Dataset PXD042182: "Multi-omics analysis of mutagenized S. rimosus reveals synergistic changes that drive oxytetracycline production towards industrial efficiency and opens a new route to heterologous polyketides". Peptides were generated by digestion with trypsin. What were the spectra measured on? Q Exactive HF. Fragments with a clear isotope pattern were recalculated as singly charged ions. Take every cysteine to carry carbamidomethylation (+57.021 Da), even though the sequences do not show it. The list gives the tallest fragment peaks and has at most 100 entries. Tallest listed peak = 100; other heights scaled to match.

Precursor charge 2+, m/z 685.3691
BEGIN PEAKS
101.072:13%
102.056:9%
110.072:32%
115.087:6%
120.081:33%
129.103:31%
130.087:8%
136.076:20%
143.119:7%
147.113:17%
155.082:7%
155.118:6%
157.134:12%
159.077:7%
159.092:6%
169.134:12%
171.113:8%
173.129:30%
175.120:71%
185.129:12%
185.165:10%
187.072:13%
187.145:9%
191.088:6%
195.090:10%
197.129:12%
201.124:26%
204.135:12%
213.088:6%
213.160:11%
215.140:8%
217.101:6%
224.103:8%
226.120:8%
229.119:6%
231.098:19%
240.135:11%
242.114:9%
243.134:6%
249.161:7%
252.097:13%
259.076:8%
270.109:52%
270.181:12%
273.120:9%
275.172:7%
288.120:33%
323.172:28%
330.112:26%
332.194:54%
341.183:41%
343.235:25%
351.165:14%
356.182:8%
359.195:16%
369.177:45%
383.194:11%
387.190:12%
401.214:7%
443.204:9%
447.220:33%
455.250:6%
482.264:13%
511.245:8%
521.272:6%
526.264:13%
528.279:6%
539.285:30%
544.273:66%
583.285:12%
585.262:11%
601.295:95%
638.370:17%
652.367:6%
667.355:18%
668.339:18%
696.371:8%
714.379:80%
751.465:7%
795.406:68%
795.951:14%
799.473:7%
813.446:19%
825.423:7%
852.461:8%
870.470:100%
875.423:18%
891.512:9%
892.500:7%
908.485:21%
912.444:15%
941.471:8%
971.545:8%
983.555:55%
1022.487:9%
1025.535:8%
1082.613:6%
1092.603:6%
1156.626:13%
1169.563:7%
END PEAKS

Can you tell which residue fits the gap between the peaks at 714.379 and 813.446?
That is a gap of 99.067, so it matches valine (V) (residue mass 99.068).

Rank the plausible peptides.
EGTVLGVLGPN(deam)GAGK
Conf.: confident, 99%

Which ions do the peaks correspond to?
147.113	y1
204.135	y2
275.172	y3
332.194	y4
447.220	y5
544.273	y6
601.295	y7
714.379	y8
813.446	y9
870.470	y10
983.555	y11
187.072	b2
288.120	b3
387.190	b4
129.103	y1-H2O
130.087	y1-NH3
270.109	b3-H2O
369.177	b4-H2O
482.264	b5-H2O
539.285	b6-H2O
102.056	a1
159.077	a2
359.195	a4
143.119	internal-LG-CO
155.082	internal-GP
171.113	internal-LG
173.129	internal-TV-CO
185.165	internal-VL-CO
201.124	internal-TV
213.088	internal-PN(deam)
213.160	internal-VL
270.181	internal-VLG
383.194	internal-LGPN(deam)